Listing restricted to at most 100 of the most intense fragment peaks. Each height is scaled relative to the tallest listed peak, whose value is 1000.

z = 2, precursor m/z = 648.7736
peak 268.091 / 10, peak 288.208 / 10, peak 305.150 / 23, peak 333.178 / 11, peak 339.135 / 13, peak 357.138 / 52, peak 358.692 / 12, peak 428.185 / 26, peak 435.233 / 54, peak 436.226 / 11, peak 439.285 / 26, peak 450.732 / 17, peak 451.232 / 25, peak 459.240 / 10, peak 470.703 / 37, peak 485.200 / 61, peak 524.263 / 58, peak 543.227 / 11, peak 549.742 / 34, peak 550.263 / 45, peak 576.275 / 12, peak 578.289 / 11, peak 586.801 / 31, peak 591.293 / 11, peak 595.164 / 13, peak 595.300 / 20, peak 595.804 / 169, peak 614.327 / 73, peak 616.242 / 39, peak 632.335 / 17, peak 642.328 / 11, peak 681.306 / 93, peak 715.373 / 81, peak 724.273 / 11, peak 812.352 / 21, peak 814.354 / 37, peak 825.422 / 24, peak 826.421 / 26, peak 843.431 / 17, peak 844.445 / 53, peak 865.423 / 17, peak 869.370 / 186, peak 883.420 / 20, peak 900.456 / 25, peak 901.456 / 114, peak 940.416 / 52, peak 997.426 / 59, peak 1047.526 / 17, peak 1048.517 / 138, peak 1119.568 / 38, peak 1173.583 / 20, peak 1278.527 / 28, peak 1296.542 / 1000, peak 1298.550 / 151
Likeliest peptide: (pyro)-QSTGAGMMDC(cam)KK, almost certain
Mods: cyclisation to pyroglutamate on the N-terminus and carbamidomethylation on C10
Molecular formula: C50H85N15O19S3
Precursor mass error: +1.4 ppm
Matched intensity: 56%
Bond coverage: 8 of 11
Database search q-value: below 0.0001
From protein: Elongation factor Ts (tsf, A5FJI4)
Residues: 14-25
Species: Flavobacterium johnsoniae
Neutral mass: 1295.533 Da
Assignments:
  1296.542 precursor
  869.370 y7
  681.306 y5
  485.200 b6
  997.426 y9
  435.233 y3
  357.138 b4
  940.416 y8
  550.263 y4
  616.242 b7
  470.703 y8^2
  549.742 y10^2
  428.185 b5
  812.352 y6
  339.135 b4-H2O

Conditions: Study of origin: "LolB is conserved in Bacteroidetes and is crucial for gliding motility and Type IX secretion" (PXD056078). The sample under study is from Flavobacterium johnsoniae. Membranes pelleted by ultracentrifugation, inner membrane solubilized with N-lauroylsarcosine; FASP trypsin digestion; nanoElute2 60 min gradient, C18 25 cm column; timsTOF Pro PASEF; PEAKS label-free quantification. Proteolysis was carried out with trypsin. Acquisition was done on timsTOF Pro.